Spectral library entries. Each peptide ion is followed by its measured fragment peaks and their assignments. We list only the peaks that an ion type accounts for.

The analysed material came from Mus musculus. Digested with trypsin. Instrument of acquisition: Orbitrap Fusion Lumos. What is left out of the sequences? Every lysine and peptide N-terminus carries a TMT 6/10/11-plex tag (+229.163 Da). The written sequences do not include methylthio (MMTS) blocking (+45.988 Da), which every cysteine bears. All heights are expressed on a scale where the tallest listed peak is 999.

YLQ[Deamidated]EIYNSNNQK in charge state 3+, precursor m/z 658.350
1. 102.05[70] = imm(E)
2. 136.08[411] = imm(Y)
3. 202.08[40] = int. NS
4. 230.17[267] = tag ion
5. 278.11[51] = int. YN
6. 376.28[425] = y1
7. 393.23[91] = b1
8. 487.31[99] = y2-NH3
9. 504.33[224] = y2
10. 506.32[108] = b2
11. 601.35[53] = y3-NH3
12. 618.38[174] = y3
13. 635.36[212] = b3
14. 715.39[67] = y4-NH3
15. 732.42[103] = y4
16. 736.41[119] = a4
17. 764.40[999] = b4
18. 802.43[62] = y5-NH3
19. 819.45[128] = y5
20. 849.49[101] = a5
21. 859.48[37] = b5-H2O
22. 877.49[663] = b5
23. 916.47[89] = y6-NH3
24. 933.49[88] = y6
25. 1012.56[52] = a6
26. 1040.55[150] = b6
27. 1079.53[37] = y7-NH3
28. 1154.59[75] = b7
Confidence in the match: 0.99